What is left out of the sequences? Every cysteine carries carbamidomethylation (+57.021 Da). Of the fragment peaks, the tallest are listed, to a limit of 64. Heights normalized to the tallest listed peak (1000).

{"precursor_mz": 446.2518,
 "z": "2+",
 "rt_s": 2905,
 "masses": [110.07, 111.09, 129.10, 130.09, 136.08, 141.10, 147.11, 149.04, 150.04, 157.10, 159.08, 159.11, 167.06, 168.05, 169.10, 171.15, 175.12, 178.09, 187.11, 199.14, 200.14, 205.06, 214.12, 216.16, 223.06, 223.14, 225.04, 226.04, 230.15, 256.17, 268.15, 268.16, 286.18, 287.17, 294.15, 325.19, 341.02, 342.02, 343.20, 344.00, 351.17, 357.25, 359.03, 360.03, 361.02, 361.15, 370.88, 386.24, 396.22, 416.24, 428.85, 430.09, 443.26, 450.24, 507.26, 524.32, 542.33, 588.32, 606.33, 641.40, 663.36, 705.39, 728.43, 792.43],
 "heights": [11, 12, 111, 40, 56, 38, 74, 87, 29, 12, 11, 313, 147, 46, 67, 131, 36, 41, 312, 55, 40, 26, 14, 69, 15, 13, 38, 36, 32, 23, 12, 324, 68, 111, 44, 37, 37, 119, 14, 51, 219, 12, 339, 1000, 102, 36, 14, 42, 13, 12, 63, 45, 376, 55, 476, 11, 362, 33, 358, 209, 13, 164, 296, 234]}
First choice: VSVVGVGM[Oxidation]K (99%)
PTMs: oxidation on M8; Chemical formula: C38H70N10O12S; Theoretical neutral mass: 890.4895 Da; Error: -0.6 ppm; Backbone bonds with an ion: 8 of 8; Observed mass: 890.489 Da
Peak annotations: y1 +K (147.11), y2 +M[Oxidation] (294.15), y3 +G (351.17), y4 +V (450.24), y5 +G (507.26), y6 +V (606.33), y7 +V (705.39), y8 +S (792.43), b2 +VS (187.11), b3 +V (286.18), y1-H2O (129.10), y1-NH3 (130.09), y2-CH4SO (230.15), y3-CH4SO (287.17), y4-CH4SO (386.24), y5-CH4SO (443.26), y6-CH4SO (542.33), y7-CH4SO (641.40), y8-CH4SO (728.43), b2-H2O (169.10), b3-H2O (268.16), a2 (159.11), GVG internal (214.12), VVG internal (256.17), SVVG internal (343.20), GVGM[Oxidation] internal (361.15)

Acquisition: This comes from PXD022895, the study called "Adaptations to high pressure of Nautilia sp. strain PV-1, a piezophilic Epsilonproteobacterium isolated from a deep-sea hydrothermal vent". Origin (species): Nautilia sp. PV-1. Conditions of this sample: strain: PV-1; material: cells; genome: NZ_CP026530. The peptides come from proteins digested with trypsin. Tandem mass spectra were obtained on Q Exactive HF.